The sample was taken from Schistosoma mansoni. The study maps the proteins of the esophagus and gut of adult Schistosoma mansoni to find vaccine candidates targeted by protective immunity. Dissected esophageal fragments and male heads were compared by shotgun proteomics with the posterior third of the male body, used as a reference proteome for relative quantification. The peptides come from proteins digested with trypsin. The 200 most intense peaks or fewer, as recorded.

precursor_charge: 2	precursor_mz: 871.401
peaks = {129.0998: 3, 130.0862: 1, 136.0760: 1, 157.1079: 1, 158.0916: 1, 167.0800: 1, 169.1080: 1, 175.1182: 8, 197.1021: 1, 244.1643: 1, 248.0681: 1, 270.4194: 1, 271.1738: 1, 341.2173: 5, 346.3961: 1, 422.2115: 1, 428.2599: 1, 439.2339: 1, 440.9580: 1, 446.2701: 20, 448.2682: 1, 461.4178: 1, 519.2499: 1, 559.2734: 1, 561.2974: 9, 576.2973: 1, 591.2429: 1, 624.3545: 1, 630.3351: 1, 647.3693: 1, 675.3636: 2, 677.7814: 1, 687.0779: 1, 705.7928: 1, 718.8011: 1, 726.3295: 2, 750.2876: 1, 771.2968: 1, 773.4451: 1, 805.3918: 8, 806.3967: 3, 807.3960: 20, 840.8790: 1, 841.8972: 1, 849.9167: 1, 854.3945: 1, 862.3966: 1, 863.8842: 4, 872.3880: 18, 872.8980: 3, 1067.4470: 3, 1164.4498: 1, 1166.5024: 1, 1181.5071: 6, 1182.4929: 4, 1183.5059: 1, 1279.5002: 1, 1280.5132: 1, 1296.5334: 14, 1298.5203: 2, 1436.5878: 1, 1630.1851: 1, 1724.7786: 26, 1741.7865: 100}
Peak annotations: y1 +R at 175.1182, y4 +GTI at 446.2701, y5 +D at 561.2974, y10 at 1067.4470, y11 +V at 1166.5024, b5 at 576.2973, b6 +V at 675.3636, b11 at 1181.5071, b12 +D at 1296.5334, y1-H2O at 157.1079, y1-NH3 at 158.0916, y2-NH3 at 271.1738, y4-H2O at 428.2599, b2-NH3 at 197.1021, b4-NH3 at 422.2115, b5-NH3 at 559.2734, b12-NH3 at 1279.5002, b14-H2O at 1436.5878, b14-H2O^2 at 718.8011, a6 at 647.3693, prec-H2O^2 at 862.3966, prec at 1741.7865, b12-NH3 iso1 at 1280.5132
Likeliest peptide: RGPQHVC[Carbamidomethyl]SGSDDGTIR (high, 90%)
Modified residues: carbamidomethylation on C7; Elemental formula: C68H112N26O26S; Monoisotopic mass: 1740.7962 Da; Share of listed intensity explained: 60%; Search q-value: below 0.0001; Precursor neutral mass: 1740.787 Da; Order taken from the database: R1-H5, C7-D11, G13-I15